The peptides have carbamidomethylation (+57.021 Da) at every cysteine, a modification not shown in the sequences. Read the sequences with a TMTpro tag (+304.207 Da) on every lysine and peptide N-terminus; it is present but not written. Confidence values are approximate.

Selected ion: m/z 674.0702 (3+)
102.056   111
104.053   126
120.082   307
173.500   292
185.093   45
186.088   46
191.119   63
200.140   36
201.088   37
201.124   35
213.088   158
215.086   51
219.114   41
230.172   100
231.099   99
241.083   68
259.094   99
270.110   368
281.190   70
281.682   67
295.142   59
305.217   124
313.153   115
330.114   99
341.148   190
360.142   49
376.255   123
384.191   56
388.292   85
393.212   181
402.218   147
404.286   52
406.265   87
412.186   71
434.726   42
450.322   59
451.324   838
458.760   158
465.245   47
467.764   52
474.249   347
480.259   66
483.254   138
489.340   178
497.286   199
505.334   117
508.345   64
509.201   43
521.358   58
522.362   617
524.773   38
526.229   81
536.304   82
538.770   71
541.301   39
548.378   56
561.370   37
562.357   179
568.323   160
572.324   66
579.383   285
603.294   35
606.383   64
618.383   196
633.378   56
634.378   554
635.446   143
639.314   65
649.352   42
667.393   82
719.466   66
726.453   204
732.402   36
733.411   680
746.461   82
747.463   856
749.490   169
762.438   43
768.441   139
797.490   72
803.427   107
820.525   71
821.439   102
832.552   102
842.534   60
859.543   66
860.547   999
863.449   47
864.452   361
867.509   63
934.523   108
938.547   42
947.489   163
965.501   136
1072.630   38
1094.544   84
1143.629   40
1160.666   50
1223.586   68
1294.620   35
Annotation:
451.32 y1 +K
522.36 y2 +A
635.45 y3 +L
749.49 y4 +N
820.53 y5 +A
1160.67 y9
406.27 b1 +T
505.33 b2 +V
634.38 b3 +E
747.46 b4 +L
860.55 b5 +L
1072.63 b7 +PD
572.32 y9-NH3++
842.53 b5-H2O
606.38 a3
719.47 a4
832.55 a5
270.11 PDG internal
341.15 PDGA internal
412.19 PDGAA internal
526.23 PDGAAN internal
102.06 imm. E
305.22 tag ion
Candidate peptides:
1. TVELLPDGAANLAK (confidence 99%)
Chemical formula: C78[13C]14H156N18[15N]4O27 | Error: +1.3 ppm | Bonds covered: 11 of 13 | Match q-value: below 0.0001 | Source protein: Coiled-coil domain-containing protein 22 (Ccdc22, Q9JIG7) | Location: 389-402 | Species: Mus musculus
Probable second peptide in the scan: AIEDMTEEAFQK, charge 3, m/z 674.02; its peaks: b2 489.34, y2 579.38, b3 618.38, y3 726.45, b4 733.41, y4 797.49, b5 864.45, b6 965.50, b7 1094.54, b8 1223.59, b9 1294.62

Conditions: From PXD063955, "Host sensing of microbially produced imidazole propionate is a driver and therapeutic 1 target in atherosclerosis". Sample origin: Mus musculus. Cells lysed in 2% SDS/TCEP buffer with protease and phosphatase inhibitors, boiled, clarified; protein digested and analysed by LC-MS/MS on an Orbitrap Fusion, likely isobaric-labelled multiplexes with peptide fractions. For digestion, trypsin was used. Spectra were recorded on Orbitrap Fusion using HCD fragmentation.